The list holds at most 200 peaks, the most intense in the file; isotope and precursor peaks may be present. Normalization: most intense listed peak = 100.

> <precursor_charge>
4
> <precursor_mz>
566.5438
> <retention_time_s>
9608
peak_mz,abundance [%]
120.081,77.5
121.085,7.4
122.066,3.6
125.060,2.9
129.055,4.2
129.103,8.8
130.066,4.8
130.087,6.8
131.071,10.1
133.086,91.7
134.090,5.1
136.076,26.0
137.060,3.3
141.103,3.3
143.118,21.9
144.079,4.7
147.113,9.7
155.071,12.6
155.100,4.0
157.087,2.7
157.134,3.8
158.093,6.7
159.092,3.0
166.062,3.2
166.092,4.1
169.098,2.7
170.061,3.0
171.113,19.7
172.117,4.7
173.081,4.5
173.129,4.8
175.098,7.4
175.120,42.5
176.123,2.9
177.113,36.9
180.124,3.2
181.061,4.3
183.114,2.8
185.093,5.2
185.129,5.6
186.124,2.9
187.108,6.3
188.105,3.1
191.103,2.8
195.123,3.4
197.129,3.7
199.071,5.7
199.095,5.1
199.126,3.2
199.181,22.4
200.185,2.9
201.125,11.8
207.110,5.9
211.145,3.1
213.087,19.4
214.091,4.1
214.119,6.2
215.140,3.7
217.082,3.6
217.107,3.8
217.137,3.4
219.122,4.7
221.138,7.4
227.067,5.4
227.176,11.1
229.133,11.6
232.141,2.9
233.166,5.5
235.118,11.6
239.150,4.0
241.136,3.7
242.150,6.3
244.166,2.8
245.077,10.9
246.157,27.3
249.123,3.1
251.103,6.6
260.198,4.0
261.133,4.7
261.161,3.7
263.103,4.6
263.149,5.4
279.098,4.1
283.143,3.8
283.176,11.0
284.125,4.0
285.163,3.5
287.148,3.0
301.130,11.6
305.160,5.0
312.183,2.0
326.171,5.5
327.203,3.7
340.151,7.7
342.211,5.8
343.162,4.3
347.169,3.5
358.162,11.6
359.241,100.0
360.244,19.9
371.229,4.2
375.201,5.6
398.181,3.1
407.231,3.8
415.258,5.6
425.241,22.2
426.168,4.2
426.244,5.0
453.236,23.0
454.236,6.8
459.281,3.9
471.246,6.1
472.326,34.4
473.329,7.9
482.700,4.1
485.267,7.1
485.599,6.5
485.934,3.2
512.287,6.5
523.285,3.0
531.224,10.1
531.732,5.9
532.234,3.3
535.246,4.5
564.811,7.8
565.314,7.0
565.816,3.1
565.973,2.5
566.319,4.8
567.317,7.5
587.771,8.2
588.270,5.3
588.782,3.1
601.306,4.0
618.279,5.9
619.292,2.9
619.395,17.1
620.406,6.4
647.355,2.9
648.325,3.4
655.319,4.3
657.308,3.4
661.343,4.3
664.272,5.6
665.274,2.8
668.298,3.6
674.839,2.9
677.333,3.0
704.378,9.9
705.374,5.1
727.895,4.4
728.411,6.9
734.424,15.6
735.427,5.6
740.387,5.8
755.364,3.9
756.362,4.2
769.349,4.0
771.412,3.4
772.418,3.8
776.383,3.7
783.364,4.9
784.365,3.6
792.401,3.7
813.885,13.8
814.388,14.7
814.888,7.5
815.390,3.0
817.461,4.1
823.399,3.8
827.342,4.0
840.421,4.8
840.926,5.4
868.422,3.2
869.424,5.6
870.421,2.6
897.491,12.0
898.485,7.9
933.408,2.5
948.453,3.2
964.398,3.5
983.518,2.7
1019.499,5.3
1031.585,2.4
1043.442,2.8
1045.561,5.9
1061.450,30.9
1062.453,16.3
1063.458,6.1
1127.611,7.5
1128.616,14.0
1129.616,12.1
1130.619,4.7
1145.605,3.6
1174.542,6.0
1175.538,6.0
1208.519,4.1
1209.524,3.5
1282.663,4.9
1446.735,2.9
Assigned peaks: immonium F 120.081 | immonium F 13C 121.085 | immonium Y 136.076 | internal-IA-CO 157.134 | y1-NH3 158.093 | y1 175.120 | y1 13C 176.123 | y3(2+) 180.124 | internal-IA 185.129 | internal-LI-CO 199.181 | internal-LI-CO 13C 200.185 | internal-LP 211.145 | a2 217.082 | b2-H2O 227.067 | internal-LI 227.176 | y2-NH3 229.133 | internal-FI-CO 233.166 | internal-PH 235.118 | b2 245.077 | y2 246.157 | internal-TF 249.123 | internal-YD-CO 251.103 | internal-FI 261.161 | internal-DF 263.103 | internal-YD 279.098 | internal-HY 301.130 | b3-H2O 340.151 | y3-NH3 342.211 | b3 358.162 | y3 359.241 | y3 13C 360.244 | internal-PHY 398.181 | internal-FYD 426.168 | b4-H2O 453.236 | b4-H2O 13C 454.236 | b4 471.246 | y4 472.326 | y4 13C 473.329 | internal-PHYH 535.246 | b10-H2O(2+) 601.306 | y5 619.395 | b11-H2O(2+) 674.839 | y6 734.424 | y6 13C 735.427 | internal-PHYHTF 783.364 | internal-PHYHTF 13C 784.365 | b13-H2O(2+) 813.885 | b13-H2O(2+) 13C 814.388 | b13-H2O(2+) 13C2 814.888 | b13-H2O(2+) 13C3 815.390 | y13(2+) 840.421 | y13(2+) 13C 840.926 | y7 897.491 | y9 1145.605 | y10 1282.663
Plausible peptides:
1. EDLILPHYHTFYDFIIAR: 0.99
Modified residues: none
Share of listed intensity explained: 42%
Bonds covered: 13 of 17
From protein: Protein FAM50B (FAM50B, Q9Y247)
Protein positions: 240-257

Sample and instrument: Sample: Homo sapiens. Conditions of this sample: run type: fraction series; strain: HEK293; material: cells; dose: 250 µg peptide; fraction: 03. Digestion of the proteins employed trypsin. MS/MS fragmentation: HCD.